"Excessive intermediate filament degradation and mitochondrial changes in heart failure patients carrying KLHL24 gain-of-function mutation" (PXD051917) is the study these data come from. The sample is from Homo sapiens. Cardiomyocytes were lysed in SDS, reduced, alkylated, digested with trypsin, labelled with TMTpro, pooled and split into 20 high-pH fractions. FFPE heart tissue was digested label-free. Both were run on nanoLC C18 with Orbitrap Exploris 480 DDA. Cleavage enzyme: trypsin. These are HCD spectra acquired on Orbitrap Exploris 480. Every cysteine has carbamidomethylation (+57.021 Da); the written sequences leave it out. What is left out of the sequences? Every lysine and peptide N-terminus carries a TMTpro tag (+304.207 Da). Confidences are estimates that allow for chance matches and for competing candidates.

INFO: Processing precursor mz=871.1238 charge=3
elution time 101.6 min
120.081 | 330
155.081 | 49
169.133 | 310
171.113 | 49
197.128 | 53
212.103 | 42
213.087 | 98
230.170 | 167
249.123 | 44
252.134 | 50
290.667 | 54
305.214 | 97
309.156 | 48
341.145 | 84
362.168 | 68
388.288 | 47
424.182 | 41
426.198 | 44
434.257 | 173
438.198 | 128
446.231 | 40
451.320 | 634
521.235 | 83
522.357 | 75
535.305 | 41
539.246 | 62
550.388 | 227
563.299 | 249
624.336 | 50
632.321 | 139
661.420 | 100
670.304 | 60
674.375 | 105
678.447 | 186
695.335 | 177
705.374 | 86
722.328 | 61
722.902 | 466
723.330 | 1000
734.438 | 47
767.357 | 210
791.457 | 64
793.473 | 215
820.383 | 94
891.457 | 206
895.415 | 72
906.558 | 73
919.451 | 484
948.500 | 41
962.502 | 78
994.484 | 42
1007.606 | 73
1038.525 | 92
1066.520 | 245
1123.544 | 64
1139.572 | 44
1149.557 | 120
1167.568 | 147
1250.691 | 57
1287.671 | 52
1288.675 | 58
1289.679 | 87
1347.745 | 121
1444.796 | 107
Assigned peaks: 120.081 -> immonium F | 155.081 -> int. PG | 169.133 -> int. PV-CO | 197.128 -> int. PV | 212.103 -> int. PGG | 249.123 -> int. FT | 252.134 -> int. PPG | 305.214 -> intact tag | 309.156 -> int. PPGG | 341.145 -> int. PGGE | 434.257 -> b1 | 438.198 -> int. PPGGE | 451.320 -> y1 | 535.305 -> a2 | 539.246 -> int. PPGGET | 550.388 -> y2 | 563.299 -> b2 | 661.420 -> y3-NH3 | 674.375 -> y10^2 | 678.447 -> y3 | 695.335 -> a3 | 722.902 -> y11^2 | 723.330 -> b3 | 793.473 -> y4 | 820.383 -> b4 | 891.457 -> a5 | 906.558 -> y5 | 919.451 -> b5 | 1007.606 -> y6 | 1038.525 -> a6 | 1066.520 -> b6 | 1139.572 -> a7 | 1149.557 -> b7-H2O | 1167.568 -> b7 | 1250.691 -> y9 | 1347.745 -> y10 | 1444.796 -> y11
Leading candidate: EECPVFTPPGGETLDQVK
Estimated confidence: 0.99
Not ruled out: none close
PTMs: only the fixed ones | Explained intensity: 77% | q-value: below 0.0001 | From protein: Fructose-2,6-bisphosphatase TIGAR (TIGAR, Q9NQ88) | Position in protein: 112-129 | Taxon: Homo sapiens | Observed mass: 2610.350 Da | Order not fixed by the main ion series: G10-E12